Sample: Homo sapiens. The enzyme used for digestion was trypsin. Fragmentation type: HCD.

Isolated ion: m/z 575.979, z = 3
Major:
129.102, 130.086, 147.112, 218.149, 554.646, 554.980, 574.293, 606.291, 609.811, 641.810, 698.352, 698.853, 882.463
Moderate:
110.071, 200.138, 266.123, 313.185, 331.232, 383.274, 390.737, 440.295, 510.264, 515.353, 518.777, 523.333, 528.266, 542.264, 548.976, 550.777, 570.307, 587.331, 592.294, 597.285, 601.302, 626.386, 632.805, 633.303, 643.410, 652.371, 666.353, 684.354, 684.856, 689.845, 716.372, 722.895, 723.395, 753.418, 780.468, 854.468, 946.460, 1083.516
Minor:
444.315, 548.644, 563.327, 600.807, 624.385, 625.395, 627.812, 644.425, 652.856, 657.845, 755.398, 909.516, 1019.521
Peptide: RLLGM[+15.9949]ETEHQALLAK
Certainty: secure
Could also be: none in contention
Modified residues: oxidation on M5
Chemical formula: C74H128N22O23S
Theoretical neutral mass: 1724.9243 Da
Matched intensity: 73%
Source protein: Tuftelin (TUFT1, Q9NNX1)
Residues the ladder does not order: R1-L3
Peak labels: 110.071 imm(H), 129.102 y1-H2O, 130.086 y1-NH3, 147.112 y1, 200.138 y2-H2O, 218.149 y2, 266.123 int. HQ, 313.185 int. QAL, 331.232 y3, 383.274 b3, 390.737 y7²⁺, 440.295 b4, 444.315 y4, 515.353 y5, 523.333 b5-CH4SO, 542.264 b9²⁺, 554.646 prec-CH4SO³⁺, 554.980 prec-CH4SO³⁺ M+1, 570.307 y10²⁺, 587.331 b5, 597.285 b10-H2O²⁺, 606.291 b10²⁺, 626.386 y6-NH3, 632.805 b11-H2O²⁺, 633.303 b11-NH3²⁺, 641.810 b11²⁺, 643.410 y6, 652.371 b6-CH4SO, 689.845 b12-NH3²⁺, 698.352 b12²⁺, 698.853 b12²⁺ M+1, 716.372 b6, 753.418 b7-CH4SO, 780.468 y7, 882.463 b8-CH4SO, 909.516 y8, 946.460 b8, 1019.521 b9-CH4SO, 1083.516 b9